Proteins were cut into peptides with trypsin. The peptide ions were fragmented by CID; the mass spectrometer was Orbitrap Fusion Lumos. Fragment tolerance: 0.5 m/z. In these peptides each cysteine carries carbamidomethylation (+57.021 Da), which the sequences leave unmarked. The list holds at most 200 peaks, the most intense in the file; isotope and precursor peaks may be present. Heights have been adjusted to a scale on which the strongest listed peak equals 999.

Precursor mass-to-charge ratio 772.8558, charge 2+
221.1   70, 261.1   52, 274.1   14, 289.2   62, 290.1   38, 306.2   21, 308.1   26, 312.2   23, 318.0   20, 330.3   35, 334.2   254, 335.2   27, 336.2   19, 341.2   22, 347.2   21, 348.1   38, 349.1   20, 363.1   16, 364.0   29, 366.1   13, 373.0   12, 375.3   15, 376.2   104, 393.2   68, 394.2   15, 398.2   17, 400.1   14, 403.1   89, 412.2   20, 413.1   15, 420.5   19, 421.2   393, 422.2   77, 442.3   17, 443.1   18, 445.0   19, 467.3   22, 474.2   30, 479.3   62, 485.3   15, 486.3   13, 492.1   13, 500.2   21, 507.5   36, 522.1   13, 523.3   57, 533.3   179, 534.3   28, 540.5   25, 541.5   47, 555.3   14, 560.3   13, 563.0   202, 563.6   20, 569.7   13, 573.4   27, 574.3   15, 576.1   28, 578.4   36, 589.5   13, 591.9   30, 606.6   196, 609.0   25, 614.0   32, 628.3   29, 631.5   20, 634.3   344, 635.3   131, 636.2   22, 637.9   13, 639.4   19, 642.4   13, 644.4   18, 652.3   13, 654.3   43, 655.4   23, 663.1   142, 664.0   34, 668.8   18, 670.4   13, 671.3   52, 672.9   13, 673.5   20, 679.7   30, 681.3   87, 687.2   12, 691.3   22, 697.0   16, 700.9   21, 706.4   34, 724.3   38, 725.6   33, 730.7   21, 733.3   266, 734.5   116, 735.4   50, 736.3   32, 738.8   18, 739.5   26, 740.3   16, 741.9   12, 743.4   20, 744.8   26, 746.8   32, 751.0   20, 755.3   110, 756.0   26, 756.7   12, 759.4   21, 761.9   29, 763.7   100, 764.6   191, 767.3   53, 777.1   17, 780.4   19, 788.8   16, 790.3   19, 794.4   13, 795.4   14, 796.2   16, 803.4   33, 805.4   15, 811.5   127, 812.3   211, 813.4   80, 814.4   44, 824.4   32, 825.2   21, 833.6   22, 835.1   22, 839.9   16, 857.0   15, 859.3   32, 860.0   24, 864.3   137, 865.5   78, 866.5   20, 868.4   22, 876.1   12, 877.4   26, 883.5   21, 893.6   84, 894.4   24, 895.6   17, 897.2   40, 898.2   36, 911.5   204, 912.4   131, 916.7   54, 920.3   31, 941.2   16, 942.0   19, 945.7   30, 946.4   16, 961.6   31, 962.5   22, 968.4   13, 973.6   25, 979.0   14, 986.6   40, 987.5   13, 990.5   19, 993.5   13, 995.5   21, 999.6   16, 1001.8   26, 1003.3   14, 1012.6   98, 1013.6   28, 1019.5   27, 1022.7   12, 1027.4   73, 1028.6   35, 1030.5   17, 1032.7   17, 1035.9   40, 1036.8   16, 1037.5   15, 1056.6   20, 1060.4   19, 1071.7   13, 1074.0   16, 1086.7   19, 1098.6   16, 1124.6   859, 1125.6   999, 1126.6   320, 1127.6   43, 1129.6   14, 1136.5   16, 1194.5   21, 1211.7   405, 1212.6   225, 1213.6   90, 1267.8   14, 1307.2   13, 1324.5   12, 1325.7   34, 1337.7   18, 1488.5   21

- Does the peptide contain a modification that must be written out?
  No.

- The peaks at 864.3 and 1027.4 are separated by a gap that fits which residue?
  Here the gap is 163.1, a match for tyrosine (Y) with its residue mass of 163.1.

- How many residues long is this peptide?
  Residues: 13.

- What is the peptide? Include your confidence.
  GYLSPYMVTDQDR
Confidence: 99%

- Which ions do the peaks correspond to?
  533.3 = y4 | 634.3 = y5 +T | 733.3 = y6 +V | 864.3 = y7 +M | 1027.4 = y8 +Y | 1124.6 = y9 +P | 563.0 = y9²⁺ | 1211.7 = y10 +S | 606.6 = y10²⁺ | 663.1 = y11²⁺ +L | 221.1 = b2 +GY | 334.2 = b3 +L | 421.2 = b4 +S | 681.3 = b6 +PY | 812.3 = b7 +M | 911.5 = b8 +V | 1012.6 = b9 +T | 1194.5 = y10-NH3 | 403.1 = b4-H2O | 500.2 = b5-H2O | 306.2 = a3 | 393.2 = a4 | 763.7 = prec-H2O²⁺ | 422.2 = b4 iso1 | 534.3 = y4 iso1 | 635.3 = y5 iso1 | 734.5 = y6 iso1 | 813.4 = b7 iso1 | 865.5 = y7 iso1 | 912.4 = b8 iso1 | 1013.6 = b9 iso1 | 1212.6 = y10 iso1

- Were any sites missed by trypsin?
  No missed cleavages.

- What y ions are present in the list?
  y4, y5, y6, y7, y8, y9, y10 and y11.

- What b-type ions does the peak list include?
  b2, b3, b4, b6, b7, b8 and b9.